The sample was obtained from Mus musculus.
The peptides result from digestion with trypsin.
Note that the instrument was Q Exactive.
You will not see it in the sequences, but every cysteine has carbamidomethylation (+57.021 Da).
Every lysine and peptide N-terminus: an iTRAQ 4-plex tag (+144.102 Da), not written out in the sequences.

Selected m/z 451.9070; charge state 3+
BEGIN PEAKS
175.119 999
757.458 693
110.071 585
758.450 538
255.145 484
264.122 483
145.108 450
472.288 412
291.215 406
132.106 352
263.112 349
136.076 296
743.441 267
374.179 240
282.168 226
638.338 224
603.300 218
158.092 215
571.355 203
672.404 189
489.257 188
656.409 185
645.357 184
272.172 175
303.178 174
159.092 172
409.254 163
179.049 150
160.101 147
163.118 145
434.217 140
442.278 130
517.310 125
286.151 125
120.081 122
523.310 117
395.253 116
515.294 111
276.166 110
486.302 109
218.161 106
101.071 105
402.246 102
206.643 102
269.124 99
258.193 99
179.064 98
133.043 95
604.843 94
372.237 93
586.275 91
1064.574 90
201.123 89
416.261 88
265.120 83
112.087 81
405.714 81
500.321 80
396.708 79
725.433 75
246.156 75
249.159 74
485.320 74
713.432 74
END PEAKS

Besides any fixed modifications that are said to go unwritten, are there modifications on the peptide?
None to report.

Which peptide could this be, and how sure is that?
HIQDLNWQR 0.99

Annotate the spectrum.
y1+ (175.12) | immonium H (110.07) | tag ion (145.11) | b1+ (282.17) | b4+ (638.34) | y4+ (603.30) | y1-NH3+ (158.09) | y3+ (489.26) | y2+ (303.18) | immonium W (159.09) | y2-NH3+ (286.15) | b3+ (523.31) | b2+ (395.25) | immonium Q (101.07) | y4-NH3+ (586.28) | immonium R-NH3 (112.09)

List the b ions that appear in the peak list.
b1, b2, b3 and b4.

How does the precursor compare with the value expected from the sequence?
Theoretical m/z 451.9096; mass error -5.9 ppm.

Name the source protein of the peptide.
Pre-mRNA-splicing factor SPF27 (Bcas2, Q9D287), residues 159 to 167.

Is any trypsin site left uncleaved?
There are none.